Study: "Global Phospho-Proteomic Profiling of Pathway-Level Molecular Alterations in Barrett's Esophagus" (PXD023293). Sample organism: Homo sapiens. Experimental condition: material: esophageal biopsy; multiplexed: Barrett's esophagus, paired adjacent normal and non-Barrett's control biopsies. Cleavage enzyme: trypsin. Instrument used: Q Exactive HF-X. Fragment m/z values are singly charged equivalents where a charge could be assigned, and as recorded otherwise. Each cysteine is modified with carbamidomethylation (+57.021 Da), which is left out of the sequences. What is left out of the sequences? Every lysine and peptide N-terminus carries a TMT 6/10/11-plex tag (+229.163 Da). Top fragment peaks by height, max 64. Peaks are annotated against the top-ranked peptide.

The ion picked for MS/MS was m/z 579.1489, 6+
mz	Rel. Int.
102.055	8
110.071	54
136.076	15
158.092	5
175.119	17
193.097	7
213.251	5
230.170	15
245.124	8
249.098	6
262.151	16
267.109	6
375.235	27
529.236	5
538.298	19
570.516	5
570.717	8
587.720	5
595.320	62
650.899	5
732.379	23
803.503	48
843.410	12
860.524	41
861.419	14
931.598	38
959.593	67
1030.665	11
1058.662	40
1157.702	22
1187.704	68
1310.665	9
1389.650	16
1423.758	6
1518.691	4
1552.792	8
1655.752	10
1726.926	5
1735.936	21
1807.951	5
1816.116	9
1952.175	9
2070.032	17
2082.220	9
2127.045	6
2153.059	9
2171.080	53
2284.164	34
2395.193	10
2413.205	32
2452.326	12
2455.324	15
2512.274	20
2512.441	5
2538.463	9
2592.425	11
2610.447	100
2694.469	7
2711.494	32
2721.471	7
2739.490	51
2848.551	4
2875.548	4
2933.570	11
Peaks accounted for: no ion series assigned
Top hit: no confident match
Measured neutral mass: 3468.850 Da